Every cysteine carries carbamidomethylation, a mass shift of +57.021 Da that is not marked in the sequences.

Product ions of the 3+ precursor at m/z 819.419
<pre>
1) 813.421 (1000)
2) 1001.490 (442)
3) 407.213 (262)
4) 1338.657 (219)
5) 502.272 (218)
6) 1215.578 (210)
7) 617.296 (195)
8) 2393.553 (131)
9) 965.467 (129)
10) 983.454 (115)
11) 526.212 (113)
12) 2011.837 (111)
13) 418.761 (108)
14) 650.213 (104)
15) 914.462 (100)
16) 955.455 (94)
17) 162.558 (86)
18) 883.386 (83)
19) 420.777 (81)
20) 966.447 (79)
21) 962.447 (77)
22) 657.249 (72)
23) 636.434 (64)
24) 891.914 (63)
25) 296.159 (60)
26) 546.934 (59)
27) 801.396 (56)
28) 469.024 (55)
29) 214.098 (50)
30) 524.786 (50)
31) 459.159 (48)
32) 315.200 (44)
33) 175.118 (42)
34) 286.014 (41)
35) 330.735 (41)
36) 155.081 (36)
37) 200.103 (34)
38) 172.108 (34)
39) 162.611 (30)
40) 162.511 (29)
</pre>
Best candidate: QALDDMLNVLKDVSTPVDVNNR
Confidence: 90%
Elemental formula: C103H174N30O37S; Explained intensity: 66%; Measured neutral mass: 2455.235 Da
Assigned peaks: 172.108 is a2, 175.118 is y1, 200.103 is b2, 296.159 is b3-NH3, 407.213 is y7 2+, 502.272 is y4, 526.212 is b5-NH3, 617.296 is y5, 657.249 is b6-NH3, 813.421 is y7, 883.386 is b8-H2O, 914.462 is y8, 983.454 is b9-NH3, 1001.490 is y9, 1215.578 is y11, 1338.657 is b12-H2O

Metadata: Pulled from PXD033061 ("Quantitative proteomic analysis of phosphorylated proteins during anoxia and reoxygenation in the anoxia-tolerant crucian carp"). The origin of the sample is Carassius carassius. Experimental condition: material: brain; extract: phosphopeptides (TiO2 enrichment). Protease: trypsin. What were the spectra measured on? Q Exactive.